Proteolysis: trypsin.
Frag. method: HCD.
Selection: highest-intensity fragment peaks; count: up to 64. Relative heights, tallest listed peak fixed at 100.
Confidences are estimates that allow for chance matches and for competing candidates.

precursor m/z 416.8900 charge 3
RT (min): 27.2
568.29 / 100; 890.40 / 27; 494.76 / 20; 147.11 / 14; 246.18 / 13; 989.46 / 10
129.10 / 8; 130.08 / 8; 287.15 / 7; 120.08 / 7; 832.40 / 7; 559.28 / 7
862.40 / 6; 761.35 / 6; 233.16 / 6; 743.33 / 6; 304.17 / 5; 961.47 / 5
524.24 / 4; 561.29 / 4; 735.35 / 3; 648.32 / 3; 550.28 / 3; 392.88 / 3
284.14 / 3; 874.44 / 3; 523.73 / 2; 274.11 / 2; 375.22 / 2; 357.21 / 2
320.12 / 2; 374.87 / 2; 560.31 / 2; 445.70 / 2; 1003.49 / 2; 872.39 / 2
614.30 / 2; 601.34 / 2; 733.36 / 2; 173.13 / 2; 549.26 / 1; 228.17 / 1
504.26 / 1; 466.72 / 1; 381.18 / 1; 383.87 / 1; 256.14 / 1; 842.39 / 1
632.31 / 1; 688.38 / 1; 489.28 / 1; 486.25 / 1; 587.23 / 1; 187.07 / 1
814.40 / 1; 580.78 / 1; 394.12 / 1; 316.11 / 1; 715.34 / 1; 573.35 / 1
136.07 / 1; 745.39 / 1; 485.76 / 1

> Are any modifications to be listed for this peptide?
No reportable modification.

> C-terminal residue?
Lysine, K.

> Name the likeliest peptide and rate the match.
{"LFRPSSGEEVK": "near certain, 99%"}

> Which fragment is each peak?
120.08,Imm-F
129.10,y1-18
130.08,y1-17
147.11,y1
187.07,internal-GE
228.17,y2-18
233.16,a2
246.18,y2
304.17,internal-FR
316.11,internal-GEE
357.21,y3-18
375.22,y3
494.76,y9^2+
504.26,y4
559.28,y10-18^2+
561.29,y5
568.29,y10^2+
573.35,a5
587.23,internal-PSSGEE
601.34,b5
648.32,y6
688.38,b6
735.35,y7
745.39,b7
814.40,y8-18
832.40,y8
874.44,b8
1003.49,b9

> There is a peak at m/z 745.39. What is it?
Peak m/z 745.39 -> b7: the first 7 residues (LFRPSSG), charge 1+.

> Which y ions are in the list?
y1, y2, y3, y4, y5, y6, y7, y8, y9 and y10.

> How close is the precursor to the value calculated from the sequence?
The error is -2.3 ppm, given a calculated m/z of 416.8909.

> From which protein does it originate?
RHTO0S26e00430g2_1 (RHTO0S_26e00430g, A0A061BJ08, Rhodotorula toruloides), residues 938 to 948 (other genes whose proteins hold it: 2).